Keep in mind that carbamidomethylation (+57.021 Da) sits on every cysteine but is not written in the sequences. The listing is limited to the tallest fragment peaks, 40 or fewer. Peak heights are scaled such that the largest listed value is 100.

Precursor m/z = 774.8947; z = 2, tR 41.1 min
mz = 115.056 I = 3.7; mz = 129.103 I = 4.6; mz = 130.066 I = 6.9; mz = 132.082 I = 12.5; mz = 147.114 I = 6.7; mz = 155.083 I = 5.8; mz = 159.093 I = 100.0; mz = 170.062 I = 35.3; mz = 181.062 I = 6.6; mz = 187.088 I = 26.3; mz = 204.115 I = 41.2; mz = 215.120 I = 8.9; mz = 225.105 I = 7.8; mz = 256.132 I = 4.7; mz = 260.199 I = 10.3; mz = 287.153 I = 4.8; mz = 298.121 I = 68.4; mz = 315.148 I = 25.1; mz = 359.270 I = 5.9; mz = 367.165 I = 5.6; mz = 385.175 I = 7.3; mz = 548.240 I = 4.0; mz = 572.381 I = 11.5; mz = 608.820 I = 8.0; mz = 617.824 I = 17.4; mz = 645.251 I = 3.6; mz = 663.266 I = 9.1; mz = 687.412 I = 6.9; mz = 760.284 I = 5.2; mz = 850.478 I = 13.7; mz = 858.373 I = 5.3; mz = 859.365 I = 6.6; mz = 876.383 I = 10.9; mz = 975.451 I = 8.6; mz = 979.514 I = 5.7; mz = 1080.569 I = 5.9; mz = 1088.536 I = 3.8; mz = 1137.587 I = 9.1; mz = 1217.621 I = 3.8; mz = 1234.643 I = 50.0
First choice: WQPGTEYDNVVLK (99%)
Mods: none | Molecular formula: C71H105N17O22 | Mass error: +8.3 ppm | Intensity explained: 66%
Annotation: 159.093 is immonium W; 298.121 is b_2-NH3; 1234.643 is y_11; 315.148 is b_2; 617.824 is y_11^2; 850.478 is y_7; 572.381 is y_5; 260.199 is y_2; 1137.587 is y_10; 663.266 is int. PGTEYD; 608.820 is y_11-H2O^2; 385.175 is int. PGTE; 687.412 is y_6; 147.114 is y_1; 359.270 is y_3; 1080.569 is y_9; 155.083 is int. PG; 979.514 is y_8; 287.153 is a_2; 256.132 is int. PGT; 129.103 is y_1-H2O; 548.240 is int. PGTEY; 1217.621 is y_11-NH3

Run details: The material is from Homo sapiens. Fragmentation = HCD.